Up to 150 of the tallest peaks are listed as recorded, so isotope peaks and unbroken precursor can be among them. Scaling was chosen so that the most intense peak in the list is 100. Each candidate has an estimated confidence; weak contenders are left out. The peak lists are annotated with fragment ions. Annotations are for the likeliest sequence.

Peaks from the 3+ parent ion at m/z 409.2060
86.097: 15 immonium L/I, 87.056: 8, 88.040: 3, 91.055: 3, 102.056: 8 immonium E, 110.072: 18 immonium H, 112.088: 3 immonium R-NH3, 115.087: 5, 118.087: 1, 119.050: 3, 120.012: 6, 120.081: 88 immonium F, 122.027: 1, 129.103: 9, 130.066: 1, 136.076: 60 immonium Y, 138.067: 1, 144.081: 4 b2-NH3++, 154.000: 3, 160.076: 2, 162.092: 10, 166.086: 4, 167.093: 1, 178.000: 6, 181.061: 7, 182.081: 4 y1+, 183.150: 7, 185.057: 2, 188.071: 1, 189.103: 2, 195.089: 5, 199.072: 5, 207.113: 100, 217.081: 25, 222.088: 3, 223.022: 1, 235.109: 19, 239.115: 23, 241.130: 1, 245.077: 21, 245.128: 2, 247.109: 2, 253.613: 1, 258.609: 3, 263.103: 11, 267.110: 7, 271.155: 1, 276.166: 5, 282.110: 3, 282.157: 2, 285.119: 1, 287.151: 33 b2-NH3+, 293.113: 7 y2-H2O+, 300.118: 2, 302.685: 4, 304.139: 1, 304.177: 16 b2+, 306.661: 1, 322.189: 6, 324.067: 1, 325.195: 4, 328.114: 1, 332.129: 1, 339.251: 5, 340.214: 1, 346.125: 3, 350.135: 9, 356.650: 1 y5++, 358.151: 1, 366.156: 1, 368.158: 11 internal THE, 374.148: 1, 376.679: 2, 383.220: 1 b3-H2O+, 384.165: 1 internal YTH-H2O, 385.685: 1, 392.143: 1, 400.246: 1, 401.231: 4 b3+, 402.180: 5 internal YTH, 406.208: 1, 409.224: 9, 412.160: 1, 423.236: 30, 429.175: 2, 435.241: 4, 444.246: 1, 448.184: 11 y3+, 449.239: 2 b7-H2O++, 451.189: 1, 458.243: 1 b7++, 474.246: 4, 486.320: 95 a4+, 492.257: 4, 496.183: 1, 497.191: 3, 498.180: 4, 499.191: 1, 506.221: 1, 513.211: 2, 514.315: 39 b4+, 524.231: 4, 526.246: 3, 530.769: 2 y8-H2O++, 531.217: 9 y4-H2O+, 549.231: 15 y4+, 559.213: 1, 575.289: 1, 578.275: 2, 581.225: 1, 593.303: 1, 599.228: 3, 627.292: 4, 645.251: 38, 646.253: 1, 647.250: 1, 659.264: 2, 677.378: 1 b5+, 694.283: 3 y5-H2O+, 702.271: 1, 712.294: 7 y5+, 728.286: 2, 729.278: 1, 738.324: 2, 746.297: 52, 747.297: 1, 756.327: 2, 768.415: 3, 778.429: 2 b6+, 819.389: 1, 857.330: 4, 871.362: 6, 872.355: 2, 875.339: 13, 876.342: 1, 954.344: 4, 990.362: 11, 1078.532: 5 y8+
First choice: FRPLYTHEY (99%)
Formula: C59H80N14O15 | Precursor error: +2.8 ppm | Share of listed intensity explained: 44% | Cleavages seen: 8 of 8 | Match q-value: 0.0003 | Source protein: Translocation protein SEC62 (SEC62, Q99442) | Position in protein: 278-286 | Taxon: Homo sapiens | Measured neutral mass: 1224.596 Da

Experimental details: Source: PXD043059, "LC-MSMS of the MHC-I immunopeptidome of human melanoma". Sampled organism(s): Homo sapiens. The sample: extract: MHC class I immunoprecipitated peptides. The peptides were analyzed without enzymatic digestion. What were the spectra measured on? orbitrap.